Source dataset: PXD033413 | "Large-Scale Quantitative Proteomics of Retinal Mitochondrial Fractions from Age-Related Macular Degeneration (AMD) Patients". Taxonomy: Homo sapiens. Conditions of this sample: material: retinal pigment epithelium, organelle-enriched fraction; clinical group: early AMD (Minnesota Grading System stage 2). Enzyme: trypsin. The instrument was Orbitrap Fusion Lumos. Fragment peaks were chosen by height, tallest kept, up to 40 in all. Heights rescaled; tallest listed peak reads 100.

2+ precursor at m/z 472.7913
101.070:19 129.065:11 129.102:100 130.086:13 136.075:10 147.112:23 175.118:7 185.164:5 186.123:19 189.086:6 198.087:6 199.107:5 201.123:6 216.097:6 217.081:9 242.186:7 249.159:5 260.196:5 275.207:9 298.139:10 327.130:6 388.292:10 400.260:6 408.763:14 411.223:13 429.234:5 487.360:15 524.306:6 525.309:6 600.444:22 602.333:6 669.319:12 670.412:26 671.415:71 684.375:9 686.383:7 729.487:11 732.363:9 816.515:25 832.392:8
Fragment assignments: 129.102 (y1-H2O); 816.515 (y7); 147.112 (y1); 600.444 (y5); 101.070 (a2); 487.360 (y4); 408.763 (y7++); 130.086 (y1-NH3); 129.065 (b2); 729.487 (y6); 388.292 (y3); 275.207 (y2); 216.097 (b3); 327.130 (b4-H2O); 198.087 (b3-H2O); 429.234 (internal SEIV)
Call: GASEIVLKK [firm]
Modified residues: none; Elemental formula: C42H77N11O13; Matched intensity: 52%; Bonds covered: 7 of 8; Order not shown by the fragments: G1-A2